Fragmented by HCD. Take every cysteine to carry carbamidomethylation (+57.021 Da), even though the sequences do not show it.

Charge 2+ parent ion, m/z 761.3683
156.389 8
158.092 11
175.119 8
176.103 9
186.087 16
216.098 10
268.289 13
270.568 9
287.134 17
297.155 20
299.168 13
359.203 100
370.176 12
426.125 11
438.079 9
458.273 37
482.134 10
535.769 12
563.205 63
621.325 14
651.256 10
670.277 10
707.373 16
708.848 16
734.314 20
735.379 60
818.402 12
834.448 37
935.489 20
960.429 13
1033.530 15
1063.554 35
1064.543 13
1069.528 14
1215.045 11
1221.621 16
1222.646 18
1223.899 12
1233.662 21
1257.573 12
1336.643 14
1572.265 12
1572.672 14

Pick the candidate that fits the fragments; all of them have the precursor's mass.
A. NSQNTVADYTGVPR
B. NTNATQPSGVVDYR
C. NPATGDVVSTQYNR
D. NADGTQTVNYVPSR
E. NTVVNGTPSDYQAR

D; NADGTQTVNYVPSR. Matches (b and y ions) = 1 for A, 3 for B, 1 for C, 10 for D and 2 for E.

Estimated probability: 99%
Peak identities:
158.092  a2
175.119  y1
186.087  b2
287.134  int. GTQ
359.203  y3
458.273  y4
670.277  b7-18
735.379  y6
834.448  y7
935.489  y8
1063.554  y9
1221.621  y11
1336.643  y12